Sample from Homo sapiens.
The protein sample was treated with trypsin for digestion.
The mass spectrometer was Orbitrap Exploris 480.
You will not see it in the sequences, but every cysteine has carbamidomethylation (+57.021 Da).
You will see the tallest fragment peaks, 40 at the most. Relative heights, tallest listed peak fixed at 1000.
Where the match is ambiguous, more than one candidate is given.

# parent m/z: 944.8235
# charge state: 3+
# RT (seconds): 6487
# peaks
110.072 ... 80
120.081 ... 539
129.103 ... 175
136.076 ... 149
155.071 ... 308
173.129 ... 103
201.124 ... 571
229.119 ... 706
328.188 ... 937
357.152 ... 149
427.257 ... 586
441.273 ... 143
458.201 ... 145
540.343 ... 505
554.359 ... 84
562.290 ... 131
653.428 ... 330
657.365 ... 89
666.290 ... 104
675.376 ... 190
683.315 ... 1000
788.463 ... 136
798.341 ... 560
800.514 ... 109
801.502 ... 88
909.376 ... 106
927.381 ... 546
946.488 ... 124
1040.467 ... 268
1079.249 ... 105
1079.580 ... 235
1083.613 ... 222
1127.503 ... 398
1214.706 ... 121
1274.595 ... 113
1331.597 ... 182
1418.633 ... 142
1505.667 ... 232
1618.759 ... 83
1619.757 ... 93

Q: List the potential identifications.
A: DLVVLLFETALLSSGFSLEDPQTHSN (confidence 0.99)

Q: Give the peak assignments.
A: 110.07 is imm. H; 120.08 is imm. F; 201.12 is a2; 229.12 is b2; 328.19 is b3; 357.15 is y3; 427.26 is b4; 458.20 is y4; 540.34 is b5; 653.43 is b6; 666.29 is y12++; 683.32 is y6; 798.34 is y7; 909.38 is y8-H2O; 927.38 is y8; 1040.47 is y9; 1083.61 is b10-H2O; 1127.50 is y10; 1214.71 is b11; 1331.60 is y12; 1418.63 is y13; 1505.67 is y14; 1618.76 is y15; 1619.76 is y15 13C

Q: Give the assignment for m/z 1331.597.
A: m/z 1331.597, ion y12, the last 12 residues (GFSLEDPQTHSN), charge 1+.

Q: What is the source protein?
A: Heat shock protein HSP 90-beta (HSP90AB1, P08238), residues 653 to 678; the same sequence is also encoded elsewhere (other genes: 1).